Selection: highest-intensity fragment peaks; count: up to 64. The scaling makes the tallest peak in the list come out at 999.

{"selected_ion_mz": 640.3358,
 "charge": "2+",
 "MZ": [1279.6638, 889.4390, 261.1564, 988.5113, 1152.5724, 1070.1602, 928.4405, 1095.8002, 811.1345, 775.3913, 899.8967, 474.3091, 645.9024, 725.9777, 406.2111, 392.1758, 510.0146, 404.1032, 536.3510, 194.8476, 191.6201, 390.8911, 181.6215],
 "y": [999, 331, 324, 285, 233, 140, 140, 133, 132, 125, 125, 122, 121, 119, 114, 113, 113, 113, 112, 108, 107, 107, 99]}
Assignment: KYVNTQGIDNK
Reliability: strong
Other possibilities: -
Error: +0.2 ppm
Intensity explained: 48%
Source protein: ATP-dependent RNA helicase DBP10 (DBP10, Q12389)
Position in protein: 844-854
Peak annotations:
261.16	y2
775.39	y7
889.44	y8
988.51	y9
1279.66	precursor

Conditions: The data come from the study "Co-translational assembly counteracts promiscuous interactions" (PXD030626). Sampled organism(s): Saccharomyces cerevisiae. Recorded for this sample: material: affinity pull-down eluate. Peptides were generated by digestion with trypsin. Instrument used: Orbitrap Fusion Lumos. Fragments with a clear isotope pattern were recalculated as singly charged ions.